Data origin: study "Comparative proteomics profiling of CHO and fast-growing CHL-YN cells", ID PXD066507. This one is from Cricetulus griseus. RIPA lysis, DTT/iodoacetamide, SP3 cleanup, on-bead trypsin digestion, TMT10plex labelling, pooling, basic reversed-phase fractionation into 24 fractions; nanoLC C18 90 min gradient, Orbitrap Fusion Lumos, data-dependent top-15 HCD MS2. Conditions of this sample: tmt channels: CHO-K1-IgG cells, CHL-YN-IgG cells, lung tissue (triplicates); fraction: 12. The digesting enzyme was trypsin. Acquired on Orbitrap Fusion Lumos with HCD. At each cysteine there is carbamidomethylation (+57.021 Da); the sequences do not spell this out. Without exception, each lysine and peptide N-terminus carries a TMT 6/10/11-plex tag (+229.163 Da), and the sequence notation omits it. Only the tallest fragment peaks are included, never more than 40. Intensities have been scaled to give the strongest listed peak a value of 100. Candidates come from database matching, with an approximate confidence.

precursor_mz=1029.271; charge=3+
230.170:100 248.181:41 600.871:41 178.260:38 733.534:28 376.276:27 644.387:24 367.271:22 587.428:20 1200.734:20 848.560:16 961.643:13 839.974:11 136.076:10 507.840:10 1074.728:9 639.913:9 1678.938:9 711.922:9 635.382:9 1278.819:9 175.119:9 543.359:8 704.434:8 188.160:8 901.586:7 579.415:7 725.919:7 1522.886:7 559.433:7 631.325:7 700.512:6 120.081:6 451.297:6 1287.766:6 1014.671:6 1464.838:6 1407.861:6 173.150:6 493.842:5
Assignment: KLGGSLADSYLDEGFLLDKK (prob. 99%)
Modifications: only the fixed ones | Chemical formula: C130[13C]16H237N27[15N]4O40 | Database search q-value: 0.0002 | Source protein: T-complex protein 1 subunit beta (Cct2, G3HZ42) | Residues: 204-223 | Taxon: Cricetulus griseus | Residues the ladder does not order: G3-S5, G14-F15
Matched peaks:
230.170:100[intact tag] 248.181:41[unassigned] 600.871:41[b8++] 178.260:38[unassigned] 733.534:28[y2] 376.276:27[y1] 644.387:24[b9++] 367.271:22[y2++] 587.428:20[b1] 1200.734:20[b8] 848.560:16[y3] 961.643:13[y4] 839.974:11[b12++] 136.076:10[imm Y] 507.840:10[b6++] 1074.728:9[y5] 639.913:9[y7++] 1678.938:9[b12] 711.922:9[unassigned] 635.382:9[b9-H2O++] 1278.819:9[y7] 175.119:9[unassigned] 543.359:8[b7++] 704.434:8[y8++] 188.160:8[unassigned] 901.586:7[b5] 579.415:7[unassigned] 725.919:7[b10++] 1522.886:7[y9] 559.433:7[a1] 631.325:7[unassigned] 700.512:6[b2] 120.081:6[imm F] 451.297:6[b5++] 1287.766:6[b9] 1014.671:6[b6] 1464.838:6[unassigned] 1407.861:6[y8] 173.150:6[unassigned] 493.842:5[unassigned]